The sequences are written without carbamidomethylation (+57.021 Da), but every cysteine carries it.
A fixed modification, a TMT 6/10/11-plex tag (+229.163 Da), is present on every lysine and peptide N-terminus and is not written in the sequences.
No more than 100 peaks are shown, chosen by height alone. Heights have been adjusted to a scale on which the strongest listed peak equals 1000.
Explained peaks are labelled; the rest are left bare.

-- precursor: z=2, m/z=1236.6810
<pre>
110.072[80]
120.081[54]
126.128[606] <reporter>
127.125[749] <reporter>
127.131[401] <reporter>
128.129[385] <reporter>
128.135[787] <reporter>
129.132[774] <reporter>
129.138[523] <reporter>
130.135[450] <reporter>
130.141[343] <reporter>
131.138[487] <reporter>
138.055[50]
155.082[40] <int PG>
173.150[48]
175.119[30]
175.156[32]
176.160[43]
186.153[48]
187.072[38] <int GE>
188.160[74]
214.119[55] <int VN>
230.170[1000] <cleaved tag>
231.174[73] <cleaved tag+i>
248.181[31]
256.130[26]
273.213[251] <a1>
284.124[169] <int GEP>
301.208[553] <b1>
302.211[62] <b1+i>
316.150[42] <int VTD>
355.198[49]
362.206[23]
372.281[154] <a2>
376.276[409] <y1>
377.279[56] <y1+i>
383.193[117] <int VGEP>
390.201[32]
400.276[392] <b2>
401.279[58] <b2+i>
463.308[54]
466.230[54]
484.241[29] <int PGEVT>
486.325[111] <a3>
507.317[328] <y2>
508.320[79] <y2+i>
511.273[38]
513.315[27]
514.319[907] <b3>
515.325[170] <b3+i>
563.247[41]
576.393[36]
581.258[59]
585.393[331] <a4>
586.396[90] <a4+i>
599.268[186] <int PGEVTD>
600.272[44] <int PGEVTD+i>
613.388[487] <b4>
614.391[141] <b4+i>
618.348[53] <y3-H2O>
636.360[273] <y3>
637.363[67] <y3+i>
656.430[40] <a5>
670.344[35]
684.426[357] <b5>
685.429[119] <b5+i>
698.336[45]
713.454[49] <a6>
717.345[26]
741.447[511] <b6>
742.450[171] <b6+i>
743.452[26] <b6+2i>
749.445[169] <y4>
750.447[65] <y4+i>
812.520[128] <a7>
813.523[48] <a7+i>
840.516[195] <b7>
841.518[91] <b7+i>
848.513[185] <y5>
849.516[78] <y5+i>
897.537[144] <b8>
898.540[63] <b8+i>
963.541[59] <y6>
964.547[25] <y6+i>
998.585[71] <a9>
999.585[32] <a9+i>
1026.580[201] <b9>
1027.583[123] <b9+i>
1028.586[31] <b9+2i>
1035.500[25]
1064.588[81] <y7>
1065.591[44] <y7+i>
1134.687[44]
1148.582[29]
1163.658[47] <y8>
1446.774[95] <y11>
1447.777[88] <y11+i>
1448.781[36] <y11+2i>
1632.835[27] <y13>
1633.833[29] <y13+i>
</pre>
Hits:
* AVNVAGVGEPGEVTDVIEMK	very strong
Modifications: only the fixed ones | Elemental formula: C102[13C]8H184N24[15N]2O35S | Calculated monoisotopic mass: 2471.3347 Da | Precursor error: +5.1 ppm | Backbone bonds with an ion: 17 of 19 | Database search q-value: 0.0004 | Source protein: Titin (Ttn, A2ASS6) | Measured neutral mass: 2471.347 Da

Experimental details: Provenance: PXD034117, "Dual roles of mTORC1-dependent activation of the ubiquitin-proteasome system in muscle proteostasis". The sample under study is from Mus musculus. The sample was digested using trypsin. Acquisition instrument: Q Exactive HF.